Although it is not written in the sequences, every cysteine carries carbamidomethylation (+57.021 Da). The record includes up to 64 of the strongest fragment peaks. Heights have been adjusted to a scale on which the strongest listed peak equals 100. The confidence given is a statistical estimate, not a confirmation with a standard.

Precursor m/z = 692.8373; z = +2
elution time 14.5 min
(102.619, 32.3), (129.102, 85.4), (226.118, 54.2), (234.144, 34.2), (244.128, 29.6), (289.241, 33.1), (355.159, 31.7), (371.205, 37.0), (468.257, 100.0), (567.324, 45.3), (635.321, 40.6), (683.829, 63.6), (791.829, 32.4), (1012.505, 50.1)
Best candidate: DKEDSKDVPHSK
Confidence: 99%
Modified residues: none | Theoretical neutral mass: 1383.6630 Da | From protein: Triadin (Trdn, E9Q9K5)
Peak assignments: 129.102 [y1-H2O], 226.118 [b2-H2O], 234.144 [y2], 244.128 [b2], 355.159 [b3-H2O], 371.205 [y3], 468.257 [y4], 567.324 [y5], 635.321 [y11(2+)], 683.829 [parent-H2O(2+)], 1012.505 [y9]

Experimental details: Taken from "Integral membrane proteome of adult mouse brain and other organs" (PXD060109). Derived from Mus musculus. Experimental condition: genotype: wild type; material: skeletal muscle; extract: integral membrane fraction (carbonate-extracted); time: adult. The protease used was trypsin.